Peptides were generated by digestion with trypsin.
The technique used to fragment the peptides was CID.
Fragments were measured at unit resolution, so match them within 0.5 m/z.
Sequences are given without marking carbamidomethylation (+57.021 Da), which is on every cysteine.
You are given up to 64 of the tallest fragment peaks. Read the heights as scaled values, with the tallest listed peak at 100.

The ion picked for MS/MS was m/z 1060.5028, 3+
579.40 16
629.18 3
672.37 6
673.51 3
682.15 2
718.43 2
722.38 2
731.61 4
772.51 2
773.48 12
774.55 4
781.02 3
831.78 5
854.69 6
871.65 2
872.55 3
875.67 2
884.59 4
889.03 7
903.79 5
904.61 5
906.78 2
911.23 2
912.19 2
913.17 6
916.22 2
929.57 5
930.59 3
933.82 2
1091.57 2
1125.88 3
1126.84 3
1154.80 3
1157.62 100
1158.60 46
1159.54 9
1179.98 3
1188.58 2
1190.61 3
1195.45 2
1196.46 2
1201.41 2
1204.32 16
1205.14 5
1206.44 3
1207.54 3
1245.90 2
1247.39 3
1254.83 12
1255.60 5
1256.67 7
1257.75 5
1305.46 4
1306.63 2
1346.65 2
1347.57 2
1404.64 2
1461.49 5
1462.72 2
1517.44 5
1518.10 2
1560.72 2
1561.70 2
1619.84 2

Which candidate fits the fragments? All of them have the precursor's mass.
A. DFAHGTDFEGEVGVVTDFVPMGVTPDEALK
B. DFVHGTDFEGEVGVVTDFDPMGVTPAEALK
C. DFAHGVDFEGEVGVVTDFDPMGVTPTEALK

Answer: A
Looking at matched b and y ions, we get 23 for A, 3 for B and 3 for C.

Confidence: confident
Peak identities:
m/z 579.40: y(11)++
m/z 672.37: y(6)
m/z 673.51: y(6) M+1
m/z 773.48: y(7)
m/z 774.55: y(7) M+1
m/z 781.02: b(15)++
m/z 872.55: y(8)
m/z 889.03: b(17)++
m/z 929.57: y(9)
m/z 930.59: y(9) M+1
m/z 1157.62: y(11)
m/z 1158.60: y(11) M+1
m/z 1204.32: b(23)++
m/z 1206.44: b(11)
m/z 1207.54: b(11) M+1
m/z 1254.83: b(24)++
m/z 1256.67: y(12)
m/z 1257.75: y(12) M+1
m/z 1305.46: b(12)
m/z 1306.63: b(12) M+1
m/z 1517.44: b(29)++
m/z 1560.72: b(15)
m/z 1561.70: b(15) M+1
m/z 1619.84: y(15)